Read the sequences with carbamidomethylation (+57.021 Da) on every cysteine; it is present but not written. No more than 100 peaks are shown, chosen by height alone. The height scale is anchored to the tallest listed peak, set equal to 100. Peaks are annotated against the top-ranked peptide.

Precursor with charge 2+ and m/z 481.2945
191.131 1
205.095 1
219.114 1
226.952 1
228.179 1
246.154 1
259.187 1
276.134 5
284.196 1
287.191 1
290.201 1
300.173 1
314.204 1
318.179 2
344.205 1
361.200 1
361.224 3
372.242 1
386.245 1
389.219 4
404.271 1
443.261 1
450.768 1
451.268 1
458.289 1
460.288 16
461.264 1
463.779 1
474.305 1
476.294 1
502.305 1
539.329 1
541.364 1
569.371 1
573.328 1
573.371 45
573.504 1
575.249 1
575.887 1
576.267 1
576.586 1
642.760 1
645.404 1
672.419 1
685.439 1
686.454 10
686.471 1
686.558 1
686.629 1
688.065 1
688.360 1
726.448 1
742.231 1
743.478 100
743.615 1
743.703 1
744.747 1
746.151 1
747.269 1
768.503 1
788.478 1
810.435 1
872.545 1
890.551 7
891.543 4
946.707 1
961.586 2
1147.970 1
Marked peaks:
* 219.11 = b2
* 246.15 = y2
* 276.13 = b3
* 284.20 = internal GLL
* 287.19 = y4++
* 318.18 = internal FGL
* 361.22 = a4
* 372.24 = y6++
* 389.22 = b4
* 443.26 = y3-NH3
* 460.29 = y3
* 474.31 = a5
* 502.31 = b5
* 573.37 = y4
* 686.45 = y5
* 726.45 = y6-NH3
* 743.48 = y6
* 890.55 = y7
* 961.59 = parent
Best match: AFGLLK[hydroxyisobutyryl]AR (prob. 90%)
Modified residues: hydroxyisobutyrylation on K6; Matched intensity: 89%; Bonds covered: 6 of 7; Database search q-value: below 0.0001; Source protein: Allograft inflammatory factor 1-like (Aif1l, Q9EQX4); Organism: Mus musculus; Neutral mass: 960.574 Da

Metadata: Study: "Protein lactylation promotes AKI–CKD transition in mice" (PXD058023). The sample under study is from Mus musculus. Conditions of this sample: material: kidney. Digestion was done with trypsin. MS instrument: timsTOF Pro. Fragment m/z values are singly charged equivalents where a charge could be assigned, and as recorded otherwise.